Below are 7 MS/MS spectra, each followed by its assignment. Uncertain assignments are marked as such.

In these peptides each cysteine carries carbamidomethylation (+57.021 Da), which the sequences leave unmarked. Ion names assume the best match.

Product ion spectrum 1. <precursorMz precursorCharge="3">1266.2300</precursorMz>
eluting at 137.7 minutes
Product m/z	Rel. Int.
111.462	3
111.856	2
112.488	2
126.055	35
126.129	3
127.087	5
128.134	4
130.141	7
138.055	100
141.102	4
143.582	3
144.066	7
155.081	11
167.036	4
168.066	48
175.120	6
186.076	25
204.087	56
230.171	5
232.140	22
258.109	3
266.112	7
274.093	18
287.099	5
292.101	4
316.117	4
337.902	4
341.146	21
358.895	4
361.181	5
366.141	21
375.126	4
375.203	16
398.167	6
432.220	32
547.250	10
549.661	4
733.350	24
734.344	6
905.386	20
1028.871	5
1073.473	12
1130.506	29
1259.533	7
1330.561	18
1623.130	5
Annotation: 175.120 [y1 +R], 232.140 [y2 +G], 361.181 [y3 +E], 432.220 [y4 +A], 547.250 [y5 +D], 733.350 [y7 +SV], 905.386 [y9 +GD], 1073.473 [y11 +PA], 1130.506 [y12 +G], 1259.533 [y13 +E], 1330.561 [y14 +A], 341.146 [b4-H2O], 258.109 [int(AEG)], 287.099 [int(GDN)]
Peptide matches: {"VGDSVDAEGPAGDSVDAEGPLGDNIQAEGPAGDSVDAEGR selected as M+1": "very likely"}

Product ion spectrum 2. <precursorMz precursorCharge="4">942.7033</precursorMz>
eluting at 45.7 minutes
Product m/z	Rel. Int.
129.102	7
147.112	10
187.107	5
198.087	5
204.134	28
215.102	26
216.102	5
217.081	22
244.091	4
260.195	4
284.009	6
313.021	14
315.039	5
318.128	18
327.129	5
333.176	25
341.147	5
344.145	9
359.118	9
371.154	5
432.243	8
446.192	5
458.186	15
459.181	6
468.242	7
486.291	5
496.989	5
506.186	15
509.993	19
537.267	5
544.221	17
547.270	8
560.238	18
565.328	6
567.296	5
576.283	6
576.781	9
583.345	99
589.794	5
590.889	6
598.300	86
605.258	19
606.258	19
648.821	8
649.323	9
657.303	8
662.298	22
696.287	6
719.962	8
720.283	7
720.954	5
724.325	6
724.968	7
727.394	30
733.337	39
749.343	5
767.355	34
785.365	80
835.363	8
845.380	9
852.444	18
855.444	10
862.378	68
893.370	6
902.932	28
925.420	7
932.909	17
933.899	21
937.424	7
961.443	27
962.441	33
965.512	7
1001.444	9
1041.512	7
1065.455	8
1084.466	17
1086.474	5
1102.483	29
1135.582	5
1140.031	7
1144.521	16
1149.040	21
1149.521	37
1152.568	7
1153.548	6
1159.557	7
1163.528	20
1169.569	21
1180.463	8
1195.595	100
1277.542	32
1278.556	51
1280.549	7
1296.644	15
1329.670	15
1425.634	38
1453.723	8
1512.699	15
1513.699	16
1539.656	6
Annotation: 147.112 [y1 +K], 260.195 [y2 +L], 486.291 [y4 +PE], 583.345 [y5 +P], 727.394 [y7 +GS], 855.444 [y8 +Q], 1041.512 [y10 +DA], 1195.595 [y12 +PG], 598.300 [y12^2], 1296.644 [y13 +T], 648.821 [y13^2], 1512.699 [y15 +SE], 1149.040 [y22^2], 217.081 [b2 +TD], 318.128 [b3 +T], 785.365 [b8], 1169.569 [b12], 129.102 [y1-H2O], 565.328 [y5-H2O], 589.794 [y12-NH3^2], 1140.031 [y22-H2O^2], 767.355 [b8-H2O], 244.091 [int(GDA)], 341.147 [int(PGDA)], 371.154 [int(TPGD)], 468.242 [int(PPSSV)], 544.221 [int(PSTEE)], 657.303 [int(PSTEEI)], 649.323 [y13^2 M+1], 1513.699 [y15 M+1]
Peptide matches: {"TDTPPSSVPTSVISTPSTEEIQSETPGDAQGSPPELK selected as M+1": "very likely"}

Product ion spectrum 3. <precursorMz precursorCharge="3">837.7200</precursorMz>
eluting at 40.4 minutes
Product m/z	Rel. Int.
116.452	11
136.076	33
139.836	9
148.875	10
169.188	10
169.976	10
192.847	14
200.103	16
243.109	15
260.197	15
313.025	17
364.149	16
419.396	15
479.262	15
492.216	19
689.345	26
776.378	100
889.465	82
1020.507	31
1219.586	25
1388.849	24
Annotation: 260.197 [y2 +LK], 689.345 [y6], 776.378 [y7 +S], 889.465 [y8 +L], 1020.507 [y9 +M], 1219.586 [y11 +AQ], 364.149 [b3 +YAE], 492.216 [b4 +Q], 200.103 [int(AQ)], 243.109 [int(NQ)], 136.076 [Imm-Y]
Peptide matches: {"YAEQENGINQGSAQMLSENGELK selected as M+1": "toss-up", "YAEQEN(deam)GINQGSAQMLSENGELK": "long shot", "YAEQENGIN(deam)QGSAQMLSENGELK": "long shot"}

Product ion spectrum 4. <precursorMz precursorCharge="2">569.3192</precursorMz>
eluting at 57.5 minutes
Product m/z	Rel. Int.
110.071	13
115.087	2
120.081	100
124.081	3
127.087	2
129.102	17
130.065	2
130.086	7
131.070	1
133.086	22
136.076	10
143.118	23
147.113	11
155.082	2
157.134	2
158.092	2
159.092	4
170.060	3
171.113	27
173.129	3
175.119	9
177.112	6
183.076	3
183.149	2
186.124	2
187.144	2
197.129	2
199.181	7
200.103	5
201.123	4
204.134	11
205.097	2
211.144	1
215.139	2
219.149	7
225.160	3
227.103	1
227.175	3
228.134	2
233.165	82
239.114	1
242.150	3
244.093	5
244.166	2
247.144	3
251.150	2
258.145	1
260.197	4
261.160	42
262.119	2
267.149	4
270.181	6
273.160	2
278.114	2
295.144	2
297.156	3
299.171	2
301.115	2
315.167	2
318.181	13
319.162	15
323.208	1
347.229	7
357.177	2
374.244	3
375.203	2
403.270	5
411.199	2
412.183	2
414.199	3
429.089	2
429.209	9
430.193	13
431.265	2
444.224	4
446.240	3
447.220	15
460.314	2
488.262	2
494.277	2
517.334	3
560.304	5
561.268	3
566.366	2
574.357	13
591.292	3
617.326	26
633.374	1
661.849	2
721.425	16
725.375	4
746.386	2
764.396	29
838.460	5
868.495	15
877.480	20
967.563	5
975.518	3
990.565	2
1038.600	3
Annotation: 147.113 [y1 +K], 204.134 [y2 +G], 319.162 [y3 +N(deam)], 447.220 [y4 +Q], 560.304 [y5 +L], 617.326 [y6 +G], 764.396 [y7 +F], 877.480 [y8 +L], 990.565 [y9 +L], 261.160 [b2 +FL], 374.244 [b3 +L], 129.102 [y1-H2O], 130.086 [y1-NH3], 186.124 [y2-H2O], 429.209 [y4-H2O], 430.193 [y4-NH3], 233.165 [a2], 143.118 [int(GL-CO)], 171.113 [int(GL)], 199.181 [int(LL-CO)], 205.097 [int(FG)], 227.175 [int(LL)], 242.150 [int(LQ)], 244.093 [int(QN(deam))], 299.171 [int(GLQ)], 301.115 [int(QN(deam)G)], 318.181 [int(LFG)], 357.177 [int(LQN(deam))], 414.199 [int(GLQN(deam))], 431.265 [int(LLFG)], 446.240 [int(FGLQ)], 120.081 [Imm-F]
Peptide matches: {"FLLFGLQN(deam)GK": "likely", "FLLFGIQDGK": "long shot"}

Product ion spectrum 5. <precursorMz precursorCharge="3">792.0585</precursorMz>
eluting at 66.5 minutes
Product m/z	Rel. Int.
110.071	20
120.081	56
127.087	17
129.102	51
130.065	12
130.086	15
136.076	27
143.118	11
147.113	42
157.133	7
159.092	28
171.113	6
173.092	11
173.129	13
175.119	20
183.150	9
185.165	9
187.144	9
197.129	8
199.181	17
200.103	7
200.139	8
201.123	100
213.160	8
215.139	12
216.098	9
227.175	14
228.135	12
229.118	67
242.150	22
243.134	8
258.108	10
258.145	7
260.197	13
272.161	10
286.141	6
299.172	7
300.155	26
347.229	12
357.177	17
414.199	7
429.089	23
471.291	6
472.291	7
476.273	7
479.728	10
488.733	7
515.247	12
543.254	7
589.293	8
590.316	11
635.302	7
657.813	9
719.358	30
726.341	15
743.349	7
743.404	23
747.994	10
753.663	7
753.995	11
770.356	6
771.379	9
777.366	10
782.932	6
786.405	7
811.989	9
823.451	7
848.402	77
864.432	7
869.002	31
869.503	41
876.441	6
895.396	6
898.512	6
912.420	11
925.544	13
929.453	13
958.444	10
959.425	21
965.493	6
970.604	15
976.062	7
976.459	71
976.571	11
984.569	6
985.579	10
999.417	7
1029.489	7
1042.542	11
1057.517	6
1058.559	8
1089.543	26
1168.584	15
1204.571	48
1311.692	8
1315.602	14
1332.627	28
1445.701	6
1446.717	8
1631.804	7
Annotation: 147.113 [y1 +K], 260.197 [y2 +L], 347.229 [y3 +S], 476.273 [y4 +E], 590.316 [y5 +N], 719.358 [y6 +E], 848.402 [y7 +E], 976.459 [y8 +Q], 488.733 [y8^2], 1089.543 [y9 +L], 1204.571 [y10 +D], 1332.627 [y11 +Q], 1445.701 [y12 +L], 1631.804 [y13 +W], 229.118 [b2 +DL], 300.155 [b3 +A], 414.199 [b4 +N], 515.247 [b5 +T], 929.453 [b8 +GK(carb)W], 1042.542 [b9 +L], 129.102 [y1-H2O], 130.086 [y1-NH3], 958.444 [y8-H2O], 959.425 [y8-NH3], 479.728 [y8-H2O^2], 1315.602 [y11-NH3], 657.813 [y11-H2O^2], 1029.489 [y17-NH3^2], 726.341 [b7-NH3], 912.420 [b8-NH3], 201.123 [a2], 272.161 [a3], 216.098 [int(NT)], 242.150 [int(LQ)], 258.108 [int(QE)], 299.172 [int(LAN)], 357.177 [int(LQD)], 543.254 [int(WLQD)], 159.092 [Imm-W]
Peptide matches: {"DLANTGK(carb)WLQDLQEENESLK": "near certain"}

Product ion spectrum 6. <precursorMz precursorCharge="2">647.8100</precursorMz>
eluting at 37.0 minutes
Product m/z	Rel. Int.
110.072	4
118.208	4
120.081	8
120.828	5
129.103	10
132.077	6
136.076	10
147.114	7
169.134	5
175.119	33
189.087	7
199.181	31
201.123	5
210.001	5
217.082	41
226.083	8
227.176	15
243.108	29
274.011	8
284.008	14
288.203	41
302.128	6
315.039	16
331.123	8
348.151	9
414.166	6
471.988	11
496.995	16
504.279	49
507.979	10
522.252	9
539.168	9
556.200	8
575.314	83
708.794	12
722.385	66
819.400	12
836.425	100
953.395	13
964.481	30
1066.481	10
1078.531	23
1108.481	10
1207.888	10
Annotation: 175.119 [y1 +R], 288.203 [y2 +L], 504.279 [y4 +SQ(deam)], 575.314 [y5 +A], 722.385 [y6 +F], 836.425 [y7 +N], 964.481 [y8 +Q], 1078.531 [y9 +N], 217.082 [b2 +TD], 331.123 [b3 +N], 819.400 [y7-NH3], 556.200 [b5-NH3], 189.087 [a2], 243.108 [int(NQ)], 120.081 [Imm-F]
Peptide matches: {"TDNQNFASQ(deam)LR": "very likely"}

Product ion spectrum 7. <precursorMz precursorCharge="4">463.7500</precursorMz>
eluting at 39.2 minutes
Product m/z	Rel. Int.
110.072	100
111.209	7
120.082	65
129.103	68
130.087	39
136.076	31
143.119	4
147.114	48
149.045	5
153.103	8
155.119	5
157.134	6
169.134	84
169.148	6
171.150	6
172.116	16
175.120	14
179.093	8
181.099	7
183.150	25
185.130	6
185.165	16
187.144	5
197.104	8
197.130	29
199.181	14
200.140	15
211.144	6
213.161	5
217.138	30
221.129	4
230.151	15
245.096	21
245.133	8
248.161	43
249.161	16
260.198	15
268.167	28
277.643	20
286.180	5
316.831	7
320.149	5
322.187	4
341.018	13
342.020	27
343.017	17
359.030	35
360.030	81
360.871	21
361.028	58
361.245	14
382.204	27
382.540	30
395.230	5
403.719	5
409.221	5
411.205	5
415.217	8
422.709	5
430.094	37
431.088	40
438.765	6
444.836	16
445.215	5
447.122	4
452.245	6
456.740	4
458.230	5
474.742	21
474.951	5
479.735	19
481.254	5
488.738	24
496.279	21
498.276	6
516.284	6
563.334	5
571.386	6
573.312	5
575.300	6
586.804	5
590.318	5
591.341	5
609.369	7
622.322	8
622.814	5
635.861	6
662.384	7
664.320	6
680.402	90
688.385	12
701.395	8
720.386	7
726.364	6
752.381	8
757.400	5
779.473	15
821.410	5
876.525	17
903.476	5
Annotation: 147.114 [y1 +K], 248.161 [y2 +T], 395.230 [y3 +F], 496.279 [y4 +T], 609.369 [y5 +L], 680.402 [y6 +A], 779.473 [y7 +V], 876.525 [y8 +P], 438.765 [y8^2], 635.861 [y12^2], 245.096 [b2 +PM(ox)], 445.215 [b4 +VT], 320.149 [b6^2 +HG], 752.381 [b7 +L], 488.738 [b9^2 +SH], 586.804 [b11^2 +PV], 622.322 [b12^2 +A], 415.217 [b12^3], 129.103 [y1-H2O], 130.087 [y1-NH3], 230.151 [y2-H2O], 662.384 [y6-H2O], 181.099 [b2-CH4SO], 575.300 [b6-CH4SO], 688.385 [b7-CH4SO], 821.410 [b8-H2O], 411.205 [b8-H2O^2], 479.735 [b9-H2O^2], 720.386 [b14-H2O^2], 268.167 [int(PVA)], 286.180 [int(ALT)], 409.221 [int(THGL)], 110.072 [Imm-H], 120.082 [Imm-F]
Peptide matches: {"PM(ox)VTHGLSHPVALTFTK": "near certain"}

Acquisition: Sample source (organism): Homo sapiens. The protease here was trypsin. The technique used to fragment the peptides was HCD.